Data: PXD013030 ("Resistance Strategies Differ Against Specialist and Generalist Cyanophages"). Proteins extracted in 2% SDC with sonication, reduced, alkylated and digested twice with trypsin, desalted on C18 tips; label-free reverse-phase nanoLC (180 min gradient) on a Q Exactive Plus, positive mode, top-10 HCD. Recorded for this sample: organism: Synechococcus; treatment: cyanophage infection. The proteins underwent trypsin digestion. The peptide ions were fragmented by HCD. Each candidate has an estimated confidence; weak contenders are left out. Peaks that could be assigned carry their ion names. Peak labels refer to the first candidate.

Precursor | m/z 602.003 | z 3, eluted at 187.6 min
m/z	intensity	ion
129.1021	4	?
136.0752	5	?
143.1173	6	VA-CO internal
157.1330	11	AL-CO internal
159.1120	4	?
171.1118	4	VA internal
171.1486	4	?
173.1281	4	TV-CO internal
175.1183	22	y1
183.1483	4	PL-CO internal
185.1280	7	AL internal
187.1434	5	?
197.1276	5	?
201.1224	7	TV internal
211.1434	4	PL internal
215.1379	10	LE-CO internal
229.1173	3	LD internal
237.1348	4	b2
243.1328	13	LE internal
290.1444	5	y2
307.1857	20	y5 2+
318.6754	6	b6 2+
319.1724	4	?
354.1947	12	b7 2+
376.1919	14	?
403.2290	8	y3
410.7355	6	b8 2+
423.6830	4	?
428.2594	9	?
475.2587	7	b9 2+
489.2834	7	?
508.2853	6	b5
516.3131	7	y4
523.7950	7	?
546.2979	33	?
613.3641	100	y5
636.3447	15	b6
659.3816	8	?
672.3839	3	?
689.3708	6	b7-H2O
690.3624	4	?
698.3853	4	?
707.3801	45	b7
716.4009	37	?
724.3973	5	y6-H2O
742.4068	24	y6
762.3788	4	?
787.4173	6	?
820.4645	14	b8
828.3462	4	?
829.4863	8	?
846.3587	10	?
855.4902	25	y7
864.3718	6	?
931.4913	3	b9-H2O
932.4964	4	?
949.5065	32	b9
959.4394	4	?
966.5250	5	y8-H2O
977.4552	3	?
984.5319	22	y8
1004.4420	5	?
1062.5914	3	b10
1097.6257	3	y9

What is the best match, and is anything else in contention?
VHTVAQALELEPLLDR
Confidence in the match: 0.99
Probably mixed in: SVM[Oxidation]TEAGTALLGIGIGSGR, 3+, precursor 602.65. Ions: y3 319.1724, y4 376.1919, y6 546.2979, y7 659.3816, y8 716.4009, y9 829.4863, b9 864.3718, b10 977.4552